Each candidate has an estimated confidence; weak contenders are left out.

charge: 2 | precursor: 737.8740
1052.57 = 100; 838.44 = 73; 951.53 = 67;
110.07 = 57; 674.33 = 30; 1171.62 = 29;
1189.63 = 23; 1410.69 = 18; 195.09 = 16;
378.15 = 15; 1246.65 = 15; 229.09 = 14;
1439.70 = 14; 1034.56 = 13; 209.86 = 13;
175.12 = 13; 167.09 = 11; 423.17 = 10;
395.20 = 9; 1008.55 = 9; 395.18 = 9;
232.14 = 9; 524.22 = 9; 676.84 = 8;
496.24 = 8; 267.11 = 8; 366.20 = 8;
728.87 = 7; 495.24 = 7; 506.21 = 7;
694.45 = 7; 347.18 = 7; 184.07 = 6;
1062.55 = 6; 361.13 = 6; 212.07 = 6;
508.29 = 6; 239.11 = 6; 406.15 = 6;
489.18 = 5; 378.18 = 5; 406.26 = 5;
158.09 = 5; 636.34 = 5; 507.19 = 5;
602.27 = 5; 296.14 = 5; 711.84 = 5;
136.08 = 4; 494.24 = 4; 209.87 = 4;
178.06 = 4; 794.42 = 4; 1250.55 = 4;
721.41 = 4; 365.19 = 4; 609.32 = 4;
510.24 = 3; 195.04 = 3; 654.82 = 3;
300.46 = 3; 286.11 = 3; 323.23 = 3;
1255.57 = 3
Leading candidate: NNGHTITTQLYGR [0.99]
Molecular formula: C62H99N21O21 | Calculated mass: 1473.7324 Da | Precursor error: +0.7 ppm | Cleavages seen: 10 of 12 | Protein: Protein AMBP (LOC103065395, A0A9F2KWM5) | Location: 139-151 | Residues whose order the peaks leave open: none
Marked peaks: 110.07 is imm. H, 136.08 is imm. Y, 158.09 is y1-NH3, 167.09 is int. GH-CO, 175.12 is y1, 195.09 is int. GH, 212.07 is b2-NH3, 229.09 is b2, 232.14 is y2, 239.11 is int. HT, 286.11 is b3, 296.14 is int. GHT, 378.18 is y3-NH3, 395.18 is a4, 395.20 is y3, 406.15 is b4-NH3, 423.17 is b4, 506.21 is b5-H2O, 507.19 is b5-NH3, 508.29 is y4, 524.22 is b5, 636.34 is y5, 728.87 is precursor-H2O++, 838.44 is y7, 951.53 is y8, 1034.56 is y9-H2O, 1052.57 is y9, 1171.62 is y10-H2O, 1189.63 is y10, 1246.65 is y11

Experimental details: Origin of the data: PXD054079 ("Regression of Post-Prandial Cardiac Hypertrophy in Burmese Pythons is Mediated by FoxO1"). Taxonomy: Python bivittatus. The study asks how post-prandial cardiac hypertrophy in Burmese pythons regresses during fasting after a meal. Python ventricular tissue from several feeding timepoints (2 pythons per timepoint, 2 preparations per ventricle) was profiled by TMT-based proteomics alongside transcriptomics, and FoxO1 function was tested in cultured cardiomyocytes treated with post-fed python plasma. Conditions of this sample: material: heart ventricle tissue; mixed: pooled feeding timepoints (TMT multiplex). Proteins were proteolysed with trypsin. Spectra were acquired on Q Exactive HF-X. Fragment peaks have been charge-reduced to 1+ wherever their charge could be determined.